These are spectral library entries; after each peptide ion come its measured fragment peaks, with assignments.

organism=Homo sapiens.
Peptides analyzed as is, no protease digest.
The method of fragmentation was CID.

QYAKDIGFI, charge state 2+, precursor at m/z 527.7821
MZ 177.10, y 12, assignment GF-28 internal
MZ 205.10, y 10, assignment GF internal
MZ 215.14, y 8
MZ 223.11, y 19
MZ 233.15, y 9
MZ 246.12, y 10
MZ 249.16, y 13
MZ 251.10, y 10
MZ 274.12, y 8, assignment b2-18
MZ 277.15, y 7
MZ 279.17, y 16, assignment y2
MZ 294.18, y 10
MZ 318.18, y 7, assignment y3-18
MZ 336.19, y 17, assignment y3
MZ 344.18, y 10
MZ 345.16, y 6, assignment b3-18
MZ 360.20, y 12
MZ 430.72, y 7
MZ 435.15, y 7
MZ 439.23, y 53
MZ 443.26, y 7
MZ 444.22, y 8
MZ 449.28, y 15, assignment y4
MZ 453.16, y 18
MZ 453.23, y 23, assignment b8-18(2+)
MZ 461.72, y 13
MZ 462.23, y 33, assignment b8(2+)
MZ 469.77, y 41
MZ 495.77, y 12
MZ 498.29, y 10
MZ 505.19, y 9
MZ 509.77, y 8
MZ 518.78, y 31, assignment p-18(2+)
MZ 519.28, y 100
MZ 558.34, y 14
MZ 570.27, y 26
MZ 588.28, y 19, assignment b5-18
MZ 601.37, y 37
MZ 650.35, y 16
MZ 692.40, y 12, assignment y6
MZ 694.35, y 13
MZ 701.36, y 15, assignment b6-18
MZ 702.35, y 39, assignment b6-17
MZ 711.35, y 16
MZ 741.37, y 7
MZ 758.38, y 11, assignment b7-18
MZ 759.37, y 28, assignment b7-17
MZ 760.36, y 21
MZ 763.44, y 30, assignment y7
MZ 772.43, y 6
MZ 778.45, y 39
MZ 792.37, y 9
MZ 794.44, y 11
MZ 803.43, y 26
MZ 821.38, y 15
MZ 821.46, y 6
MZ 822.45, y 7
MZ 850.44, y 10
MZ 854.45, y 8
MZ 888.44, y 18
MZ 905.45, y 10, assignment b8-18
MZ 906.44, y 82, assignment b8-17
MZ 922.45, y 11
MZ 941.51, y 7
Confidence in the match: 0.99

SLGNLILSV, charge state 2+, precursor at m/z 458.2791
MZ 133.09, y 3
MZ 151.13, y 7
MZ 159.11, y 3
MZ 173.13, y 7, assignment a2
MZ 177.11, y 2
MZ 178.25, y 8
MZ 187.11, y 3, assignment y2-18
MZ 201.12, y 15, assignment b2
MZ 205.12, y 33, assignment y2
MZ 221.14, y 2
MZ 239.15, y 2
MZ 241.14, y 2
MZ 241.64, y 3
MZ 263.65, y 3
MZ 283.17, y 2
MZ 300.19, y 4, assignment y3-18
MZ 318.20, y 81, assignment y3
MZ 327.20, y 4
MZ 371.23, y 2
MZ 372.19, y 6, assignment b4
MZ 383.22, y 2
MZ 384.25, y 2
MZ 396.29, y 3
MZ 399.74, y 5
MZ 402.26, y 6
MZ 405.24, y 3
MZ 412.28, y 2
MZ 413.28, y 5, assignment y4-18
MZ 413.74, y 2
MZ 414.30, y 3
MZ 415.25, y 3
MZ 422.27, y 3
MZ 427.25, y 4
MZ 431.29, y 69, assignment y4
MZ 432.59, y 3
MZ 440.11, y 5
MZ 440.17, y 5
MZ 440.22, y 3
MZ 440.28, y 33
MZ 440.76, y 17
MZ 441.31, y 12
MZ 467.26, y 5, assignment b5-18
MZ 468.24, y 9, assignment b5-17
MZ 485.27, y 63, assignment b5
MZ 544.37, y 8, assignment y5
MZ 580.34, y 5, assignment b6-18
MZ 581.33, y 11, assignment b6-17
MZ 589.34, y 2
MZ 598.36, y 100, assignment b6
MZ 633.36, y 3
MZ 648.38, y 3
MZ 677.39, y 3
MZ 692.40, y 2
MZ 693.42, y 3, assignment b7-18
MZ 694.41, y 26, assignment b7-17
MZ 697.42, y 9, assignment y7-18
MZ 711.44, y 43, assignment b7
MZ 714.41, y 2
MZ 715.44, y 3, assignment y7
MZ 721.41, y 3
MZ 738.44, y 3
MZ 780.46, y 4, assignment b8-18
MZ 781.45, y 15, assignment b8-17
MZ 798.47, y 14, assignment b8
Confidence in the match: 0.99

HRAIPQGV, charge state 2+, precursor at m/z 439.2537
MZ 151.13, y 10
MZ 178.24, y 6
MZ 178.25, y 5
MZ 220.03, y 2
MZ 224.71, y 2
MZ 226.12, y 6, assignment PQ internal
MZ 277.87, y 2
MZ 294.17, y 3, assignment b2
MZ 324.17, y 2
MZ 324.91, y 2
MZ 338.21, y 3
MZ 345.87, y 3
MZ 352.20, y 26, assignment b6(2+)
MZ 359.19, y 3
MZ 360.16, y 3
MZ 364.18, y 4
MZ 366.20, y 2
MZ 372.68, y 2
MZ 373.19, y 4
MZ 380.20, y 4
MZ 380.71, y 13, assignment b7(2+)
MZ 383.19, y 11, assignment y4-17
MZ 385.70, y 2
MZ 386.20, y 2
MZ 388.06, y 2
MZ 389.72, y 3
MZ 394.71, y 38
MZ 400.22, y 74, assignment y4
MZ 404.47, y 2
MZ 408.15, y 2
MZ 409.24, y 2
MZ 411.72, y 3
MZ 416.25, y 4
MZ 418.17, y 2
MZ 420.72, y 27
MZ 420.91, y 3
MZ 421.09, y 2
MZ 422.04, y 2
MZ 422.65, y 2
MZ 423.96, y 2
MZ 427.29, y 2
MZ 449.74, y 2
MZ 450.29, y 3, assignment a4
MZ 456.78, y 2
MZ 456.93, y 2
MZ 457.71, y 2
MZ 478.29, y 100, assignment b4
MZ 478.33, y 2
MZ 491.21, y 4
MZ 517.25, y 2
MZ 526.30, y 2
MZ 539.14, y 2
MZ 567.71, y 3
MZ 571.30, y 2
MZ 581.75, y 2
MZ 641.74, y 2
MZ 658.34, y 3
MZ 698.61, y 2
MZ 703.40, y 3, assignment b6
MZ 717.37, y 4
MZ 722.71, y 2
MZ 726.36, y 3
MZ 727.36, y 4
MZ 745.37, y 7
Confidence in the match: 0.98

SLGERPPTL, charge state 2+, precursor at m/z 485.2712
MZ 151.13, y 3
MZ 151.14, y 3
MZ 173.13, y 32, assignment a2
MZ 178.25, y 5
MZ 201.12, y 16, assignment b2
MZ 202.11, y 8
MZ 219.13, y 8
MZ 227.10, y 4
MZ 229.15, y 2
MZ 249.10, y 4
MZ 258.14, y 2, assignment b3
MZ 279.13, y 5
MZ 284.19, y 10
MZ 285.18, y 2
MZ 300.19, y 3
MZ 324.22, y 3
MZ 339.17, y 3
MZ 362.18, y 3
MZ 367.26, y 4
MZ 384.74, y 9
MZ 385.27, y 3
MZ 387.19, y 4, assignment b4
MZ 390.71, y 7
MZ 406.25, y 3
MZ 410.72, y 2, assignment b8-18(2+)
MZ 411.17, y 3
MZ 418.72, y 2
MZ 419.22, y 6
MZ 419.69, y 5
MZ 419.72, y 8, assignment b8(2+)
MZ 425.28, y 2
MZ 427.25, y 14, assignment y4
MZ 446.75, y 3
MZ 452.25, y 3
MZ 458.75, y 2
MZ 462.27, y 2
MZ 462.74, y 5
MZ 467.22, y 4
MZ 467.25, y 3
MZ 468.29, y 5
MZ 503.83, y 2
MZ 516.28, y 4
MZ 517.28, y 4
MZ 543.29, y 14, assignment b5
MZ 583.36, y 10, assignment y5
MZ 591.29, y 6
MZ 638.33, y 2
MZ 652.27, y 2
MZ 667.33, y 2
MZ 671.35, y 3
MZ 685.39, y 5
MZ 689.37, y 2
MZ 690.38, y 6
MZ 704.37, y 4
MZ 712.40, y 4, assignment y6
MZ 726.36, y 4
MZ 751.34, y 16
MZ 751.41, y 9, assignment y7-18
MZ 753.44, y 2
MZ 769.42, y 100, assignment y7
MZ 796.44, y 2
MZ 838.36, y 4
MZ 838.44, y 3, assignment b8
MZ 853.46, y 3
Confidence in the match: 0.99